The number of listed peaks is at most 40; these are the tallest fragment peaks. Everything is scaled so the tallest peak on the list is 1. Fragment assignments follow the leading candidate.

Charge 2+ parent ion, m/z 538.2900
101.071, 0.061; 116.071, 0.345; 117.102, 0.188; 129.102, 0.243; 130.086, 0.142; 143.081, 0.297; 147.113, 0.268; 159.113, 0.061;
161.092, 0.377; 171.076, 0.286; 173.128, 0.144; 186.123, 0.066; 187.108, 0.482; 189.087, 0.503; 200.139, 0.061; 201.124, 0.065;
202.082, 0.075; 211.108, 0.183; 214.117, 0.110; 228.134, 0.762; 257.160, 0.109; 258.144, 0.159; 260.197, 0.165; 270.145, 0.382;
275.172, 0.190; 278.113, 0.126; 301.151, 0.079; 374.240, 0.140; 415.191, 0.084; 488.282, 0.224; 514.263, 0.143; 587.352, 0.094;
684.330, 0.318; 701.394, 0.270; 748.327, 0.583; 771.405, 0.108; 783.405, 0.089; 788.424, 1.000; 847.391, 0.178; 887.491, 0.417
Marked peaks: 101.071: imm. Q | 129.102: y(1)-H2O | 130.086: y(1)-NH3 | 147.113: y(1) | 159.113: int. VS-CO | 161.092: a(2) | 171.076: b(2)-H2O | 173.128: int. TV-CO | 186.123: int. NV-CO | 187.108: int. VS | 189.087: b(2) | 200.139: int. VQ-CO | 201.124: int. TV | 202.082: int. SN | 214.117: int. NV | 228.134: int. VQ | 257.160: y(2)-H2O | 258.144: y(2)-NH3 | 270.145: b(3)-H2O | 275.172: y(2) | 301.151: int. VSN | 374.240: y(3) | 415.191: int. SNVN | 488.282: y(4) | 587.352: y(5) | 684.330: b(7)-H2O | 701.394: y(6) | 771.405: y(7)-NH3 | 783.405: b(8)-H2O | 788.424: y(7) | 887.491: y(8)
Candidate: STVSNVNVQK
Confidence: high, 99%
Theoretical neutral mass: 1074.5669 Da
Precursor error: -1.4 ppm
Bonds covered: 8 of 9
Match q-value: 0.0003

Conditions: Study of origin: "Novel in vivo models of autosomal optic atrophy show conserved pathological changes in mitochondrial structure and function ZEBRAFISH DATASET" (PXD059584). In terms of species, the sample is from Danio rerio. Sample details: material: larval heads. Digestion was done with trypsin. MS instrument: Q Exactive. Charge deconvolution was applied to those fragments whose charge was readable.